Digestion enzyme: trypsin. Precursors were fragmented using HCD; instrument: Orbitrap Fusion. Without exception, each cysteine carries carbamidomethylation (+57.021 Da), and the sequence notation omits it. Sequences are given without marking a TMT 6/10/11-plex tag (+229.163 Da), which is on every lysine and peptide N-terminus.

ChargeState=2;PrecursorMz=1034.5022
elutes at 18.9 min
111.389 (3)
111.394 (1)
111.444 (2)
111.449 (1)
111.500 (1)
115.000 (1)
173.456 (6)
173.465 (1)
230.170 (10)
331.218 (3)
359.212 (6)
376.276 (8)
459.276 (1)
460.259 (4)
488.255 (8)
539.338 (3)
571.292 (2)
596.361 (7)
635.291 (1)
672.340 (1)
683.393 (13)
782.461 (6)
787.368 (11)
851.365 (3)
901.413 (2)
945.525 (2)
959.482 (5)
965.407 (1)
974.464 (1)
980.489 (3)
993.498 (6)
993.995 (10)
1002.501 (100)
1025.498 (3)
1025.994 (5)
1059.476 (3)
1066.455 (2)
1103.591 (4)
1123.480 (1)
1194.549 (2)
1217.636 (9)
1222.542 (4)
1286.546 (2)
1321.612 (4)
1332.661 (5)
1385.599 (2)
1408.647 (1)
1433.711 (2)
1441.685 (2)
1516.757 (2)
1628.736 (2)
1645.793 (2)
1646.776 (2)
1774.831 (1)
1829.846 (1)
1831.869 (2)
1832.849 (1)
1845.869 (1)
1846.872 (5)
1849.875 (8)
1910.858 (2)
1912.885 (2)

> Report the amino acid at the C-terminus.
Lysine, i.e. K.

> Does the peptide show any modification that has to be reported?
Yes - oxidation on M3.

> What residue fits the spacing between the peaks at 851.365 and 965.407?
The spacing of 114.042 matches asparagine (N), whose residue mass is 114.043.

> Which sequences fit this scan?
EEM[+15.9949]TDNTGYVSGYK
P(correct): 0.99

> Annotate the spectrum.
mz,ion
376.28,y1
539.34,y2
596.36,y3
683.39,y4
782.46,y5
945.53,y6
1103.59,y8
1217.64,y9
1332.66,y10
1433.71,y11
359.21,b1
488.26,b2
635.29,b3
851.37,b5
965.41,b6
1066.46,b7
1123.48,b8
1286.55,b9
1385.60,b10
1516.76,y12-CH4SO
1645.79,y13-CH4SO
571.29,b3-CH4SO
672.34,b4-CH4SO
787.37,b5-CH4SO
901.41,b6-CH4SO
1059.48,b8-CH4SO
1222.54,b9-CH4SO
1321.61,b10-CH4SO
1408.65,b11-CH4SO
1628.74,b13-CH4SO
331.22,a1
460.26,a2
1002.50,precursor-CH4SO++
1025.50,precursor-H2O++
1025.99,precursor-NH3++
230.17,intact tag

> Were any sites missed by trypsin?
Missed sites: 0.

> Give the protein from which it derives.
Tubulin polymerization-promoting protein family member 2 (TPPP2, P59282), residues 147 to 160.